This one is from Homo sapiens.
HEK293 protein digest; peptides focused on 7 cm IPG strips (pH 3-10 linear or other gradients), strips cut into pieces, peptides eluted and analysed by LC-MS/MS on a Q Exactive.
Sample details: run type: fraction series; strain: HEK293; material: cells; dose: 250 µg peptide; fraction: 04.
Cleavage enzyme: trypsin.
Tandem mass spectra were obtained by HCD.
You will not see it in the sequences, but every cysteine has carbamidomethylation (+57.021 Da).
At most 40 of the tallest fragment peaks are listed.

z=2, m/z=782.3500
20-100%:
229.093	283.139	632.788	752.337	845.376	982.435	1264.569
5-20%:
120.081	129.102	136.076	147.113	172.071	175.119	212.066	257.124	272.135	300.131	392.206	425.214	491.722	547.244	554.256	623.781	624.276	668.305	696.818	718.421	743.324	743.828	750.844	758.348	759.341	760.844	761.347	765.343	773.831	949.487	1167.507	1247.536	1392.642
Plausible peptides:
- (carb)-QGAPGQHSGFEYSR, near certain
Chemical formula: C66H94N22O23
Calculated monoisotopic mass: 1562.6862 Da
Intensity explained: 76%
Cleavages seen: 10 of 13
Species: Homo sapiens
Precursor neutral mass: 1562.685 Da
Residues the ladder does not order: G5-Q6, G9-F10, Y12-S13
Fragment assignments: 120.081 is immonium F, 136.076 is immonium Y, 172.071 is b1, 175.119 is y1, 212.066 is b2-17, 229.093 is b2, 272.135 is a3, 283.139 is internal PGQ, 300.131 is b3, 425.214 is y3, 491.722 is y8(2+), 554.256 is y4, 623.781 is y11-18(2+), 624.276 is y11-17(2+), 632.788 is y11(2+), 668.305 is y12(2+), 696.818 is y13(2+), 758.348 is y6, 773.831 is precursor-17(2+), 845.376 is y7, 982.435 is y8, 1167.507 is y10, 1247.536 is y11-17, 1264.569 is y11